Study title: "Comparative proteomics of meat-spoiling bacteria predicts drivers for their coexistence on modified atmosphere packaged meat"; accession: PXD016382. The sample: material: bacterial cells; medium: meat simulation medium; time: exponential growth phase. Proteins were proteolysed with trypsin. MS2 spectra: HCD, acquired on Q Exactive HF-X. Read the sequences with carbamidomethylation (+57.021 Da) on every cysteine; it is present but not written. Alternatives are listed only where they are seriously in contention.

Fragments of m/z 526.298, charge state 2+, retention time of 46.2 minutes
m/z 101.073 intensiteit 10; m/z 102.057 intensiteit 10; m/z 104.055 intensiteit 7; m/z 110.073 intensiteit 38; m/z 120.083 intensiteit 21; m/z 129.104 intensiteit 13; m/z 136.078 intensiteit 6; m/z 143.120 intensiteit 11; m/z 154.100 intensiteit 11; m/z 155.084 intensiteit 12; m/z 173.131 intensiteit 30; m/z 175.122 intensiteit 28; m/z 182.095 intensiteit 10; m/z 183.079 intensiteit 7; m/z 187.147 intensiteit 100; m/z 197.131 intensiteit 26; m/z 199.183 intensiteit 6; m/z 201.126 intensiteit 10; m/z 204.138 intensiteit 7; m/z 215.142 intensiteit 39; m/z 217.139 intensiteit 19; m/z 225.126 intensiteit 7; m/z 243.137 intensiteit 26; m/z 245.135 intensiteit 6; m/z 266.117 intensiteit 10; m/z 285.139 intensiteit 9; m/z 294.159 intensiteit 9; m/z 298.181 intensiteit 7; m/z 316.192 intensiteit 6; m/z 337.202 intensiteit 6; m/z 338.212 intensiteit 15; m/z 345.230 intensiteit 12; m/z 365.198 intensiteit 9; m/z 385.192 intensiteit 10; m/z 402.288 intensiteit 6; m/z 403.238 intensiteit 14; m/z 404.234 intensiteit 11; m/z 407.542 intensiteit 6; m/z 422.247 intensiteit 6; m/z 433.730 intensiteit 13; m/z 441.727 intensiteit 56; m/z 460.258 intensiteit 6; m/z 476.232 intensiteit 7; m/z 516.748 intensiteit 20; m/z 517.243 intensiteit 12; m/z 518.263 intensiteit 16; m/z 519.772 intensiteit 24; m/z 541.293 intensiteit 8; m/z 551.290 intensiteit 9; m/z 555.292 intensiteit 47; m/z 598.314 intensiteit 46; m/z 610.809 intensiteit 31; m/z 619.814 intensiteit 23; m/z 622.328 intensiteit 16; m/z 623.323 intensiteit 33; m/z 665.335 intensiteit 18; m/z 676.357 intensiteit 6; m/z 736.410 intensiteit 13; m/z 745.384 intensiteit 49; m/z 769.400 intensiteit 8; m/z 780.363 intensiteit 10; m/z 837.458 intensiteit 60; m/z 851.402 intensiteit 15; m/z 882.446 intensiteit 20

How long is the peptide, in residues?
The peptide has 9 residues.

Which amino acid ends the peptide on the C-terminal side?
Residue: arginine (R).

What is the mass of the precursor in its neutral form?
1050.581 Da. Working: subtract the proton mass 1.00728 from the m/z, then multiply by 2.

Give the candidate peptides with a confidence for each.
#1 TITIYDVAR (90%)

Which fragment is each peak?
imm Y at 136.078; y1 at 175.122; a2 at 187.147; b2-H2O at 197.131; b2 at 215.142; b3-H2O at 298.181; b3 at 316.192; y3 at 345.230; y4 at 460.258; y5 at 623.323; y6 at 736.410; y7 at 837.458
Likely interfering peptide: EGPFAEFAGK (2+, m/z 526.76): y2 at 204.138; y4 at 422.247; y5 at 551.290; y6 at 622.328; y7 at 769.400